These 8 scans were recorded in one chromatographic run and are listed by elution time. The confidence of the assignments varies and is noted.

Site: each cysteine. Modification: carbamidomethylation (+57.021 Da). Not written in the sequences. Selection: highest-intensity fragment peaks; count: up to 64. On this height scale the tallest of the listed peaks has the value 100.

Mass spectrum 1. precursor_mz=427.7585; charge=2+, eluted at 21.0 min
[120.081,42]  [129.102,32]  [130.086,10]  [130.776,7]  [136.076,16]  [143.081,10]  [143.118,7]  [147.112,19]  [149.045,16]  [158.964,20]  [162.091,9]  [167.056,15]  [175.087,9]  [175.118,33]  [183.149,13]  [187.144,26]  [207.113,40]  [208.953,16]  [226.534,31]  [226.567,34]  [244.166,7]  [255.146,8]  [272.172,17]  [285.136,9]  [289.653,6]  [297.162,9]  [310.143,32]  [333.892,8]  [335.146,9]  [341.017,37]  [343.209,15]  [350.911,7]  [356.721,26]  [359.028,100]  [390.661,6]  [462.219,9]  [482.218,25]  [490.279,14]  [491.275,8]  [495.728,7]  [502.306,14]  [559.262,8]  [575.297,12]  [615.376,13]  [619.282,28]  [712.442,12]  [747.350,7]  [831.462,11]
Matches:
  AAPINQLK (moderate, 65%)
  other (very low, 35%)
Neutral mass: 853.502 Da
Peak identities:
mz,ion
147.11,y1
502.31,y4
615.38,y5
712.44,y6
356.72,y6^2
143.08,b2
129.10,y1-H2O
130.09,y1-NH3

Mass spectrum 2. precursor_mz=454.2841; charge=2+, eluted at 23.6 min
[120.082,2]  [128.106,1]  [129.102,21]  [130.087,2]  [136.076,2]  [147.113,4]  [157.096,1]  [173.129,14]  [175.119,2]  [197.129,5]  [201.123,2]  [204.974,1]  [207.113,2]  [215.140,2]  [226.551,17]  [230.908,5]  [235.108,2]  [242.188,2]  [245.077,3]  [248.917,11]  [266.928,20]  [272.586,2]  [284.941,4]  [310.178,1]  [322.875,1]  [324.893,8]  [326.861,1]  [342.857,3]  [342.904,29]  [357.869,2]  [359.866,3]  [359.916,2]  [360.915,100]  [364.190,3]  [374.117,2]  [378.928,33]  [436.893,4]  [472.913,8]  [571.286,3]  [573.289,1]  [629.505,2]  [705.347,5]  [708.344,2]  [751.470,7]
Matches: unassigned
Neutral mass: 906.554 Da

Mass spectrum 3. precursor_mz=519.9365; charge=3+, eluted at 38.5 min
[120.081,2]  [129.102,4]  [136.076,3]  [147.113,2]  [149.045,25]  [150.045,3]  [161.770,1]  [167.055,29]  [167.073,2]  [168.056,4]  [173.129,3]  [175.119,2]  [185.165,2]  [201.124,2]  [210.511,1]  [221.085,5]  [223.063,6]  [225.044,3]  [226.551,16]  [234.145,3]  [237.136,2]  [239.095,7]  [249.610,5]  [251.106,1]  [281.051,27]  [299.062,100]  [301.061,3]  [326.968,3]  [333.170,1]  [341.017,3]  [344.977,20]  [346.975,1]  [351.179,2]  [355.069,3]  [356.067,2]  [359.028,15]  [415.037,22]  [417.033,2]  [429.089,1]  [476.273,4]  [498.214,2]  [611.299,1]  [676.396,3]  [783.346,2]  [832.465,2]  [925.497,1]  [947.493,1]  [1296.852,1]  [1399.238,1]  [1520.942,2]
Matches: no peptide assigned
Neutral mass: 1556.788 Da

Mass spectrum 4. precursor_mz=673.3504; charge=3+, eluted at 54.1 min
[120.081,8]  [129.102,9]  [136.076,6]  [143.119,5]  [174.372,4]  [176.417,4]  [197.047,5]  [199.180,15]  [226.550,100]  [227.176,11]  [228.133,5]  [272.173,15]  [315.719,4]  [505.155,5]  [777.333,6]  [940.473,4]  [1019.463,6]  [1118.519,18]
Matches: no confident match
Neutral mass: 2017.029 Da

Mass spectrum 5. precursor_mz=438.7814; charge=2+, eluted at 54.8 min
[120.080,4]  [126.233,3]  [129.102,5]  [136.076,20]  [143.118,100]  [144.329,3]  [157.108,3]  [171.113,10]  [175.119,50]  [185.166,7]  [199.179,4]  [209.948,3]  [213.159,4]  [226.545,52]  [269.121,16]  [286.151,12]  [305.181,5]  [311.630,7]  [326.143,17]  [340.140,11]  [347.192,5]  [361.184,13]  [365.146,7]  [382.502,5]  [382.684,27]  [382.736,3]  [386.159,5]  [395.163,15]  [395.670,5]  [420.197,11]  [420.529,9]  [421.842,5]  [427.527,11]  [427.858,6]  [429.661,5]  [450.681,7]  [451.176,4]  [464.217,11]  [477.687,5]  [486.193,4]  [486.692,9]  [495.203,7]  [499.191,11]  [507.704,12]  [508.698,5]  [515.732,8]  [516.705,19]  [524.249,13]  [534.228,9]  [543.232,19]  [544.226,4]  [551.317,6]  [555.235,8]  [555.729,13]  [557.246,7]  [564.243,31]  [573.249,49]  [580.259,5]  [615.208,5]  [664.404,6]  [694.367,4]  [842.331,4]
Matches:
  VLIFVGTK (very low, 30%)
  other (moderate, 70%)
Neutral mass: 875.548 Da
Peak identities:
mz,ion
305.18,y3
551.32,y5
664.40,y6
213.16,b2
129.10,y1-H2O
185.17,a2
120.08,imm F

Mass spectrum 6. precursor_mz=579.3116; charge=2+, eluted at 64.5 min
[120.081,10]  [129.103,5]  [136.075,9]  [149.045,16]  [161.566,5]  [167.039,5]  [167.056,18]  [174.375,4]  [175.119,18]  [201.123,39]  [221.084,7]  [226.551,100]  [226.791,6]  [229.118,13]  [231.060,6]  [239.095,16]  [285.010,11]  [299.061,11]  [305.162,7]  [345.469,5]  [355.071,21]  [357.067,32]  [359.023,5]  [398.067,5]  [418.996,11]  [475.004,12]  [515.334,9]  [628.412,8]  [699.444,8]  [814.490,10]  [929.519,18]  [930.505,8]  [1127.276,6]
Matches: not identified
Neutral mass: 1156.609 Da

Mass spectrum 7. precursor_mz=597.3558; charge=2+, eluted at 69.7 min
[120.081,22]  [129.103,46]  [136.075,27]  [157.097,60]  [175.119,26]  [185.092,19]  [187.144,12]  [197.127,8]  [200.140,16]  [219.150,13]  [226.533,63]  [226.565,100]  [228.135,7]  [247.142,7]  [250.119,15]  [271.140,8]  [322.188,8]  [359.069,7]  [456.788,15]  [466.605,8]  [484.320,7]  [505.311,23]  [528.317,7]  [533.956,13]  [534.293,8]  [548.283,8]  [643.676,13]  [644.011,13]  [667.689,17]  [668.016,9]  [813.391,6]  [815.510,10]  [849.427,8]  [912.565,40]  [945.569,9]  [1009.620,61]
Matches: unknown
Neutral mass: 1192.697 Da

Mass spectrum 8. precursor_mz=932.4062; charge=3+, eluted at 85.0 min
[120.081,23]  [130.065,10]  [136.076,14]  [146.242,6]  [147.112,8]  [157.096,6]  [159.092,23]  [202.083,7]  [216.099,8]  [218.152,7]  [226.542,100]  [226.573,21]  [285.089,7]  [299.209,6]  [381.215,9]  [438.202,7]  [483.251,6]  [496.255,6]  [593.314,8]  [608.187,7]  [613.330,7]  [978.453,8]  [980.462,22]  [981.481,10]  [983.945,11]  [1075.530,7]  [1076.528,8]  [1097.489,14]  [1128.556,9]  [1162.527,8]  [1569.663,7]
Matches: no peptide assigned
Neutral mass: 2794.197 Da

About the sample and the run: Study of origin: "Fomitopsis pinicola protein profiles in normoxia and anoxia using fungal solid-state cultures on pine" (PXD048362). Species of origin: Fomitopsis pinicola. The digesting enzyme was trypsin. The peptides were measured on Orbitrap Exploris 480.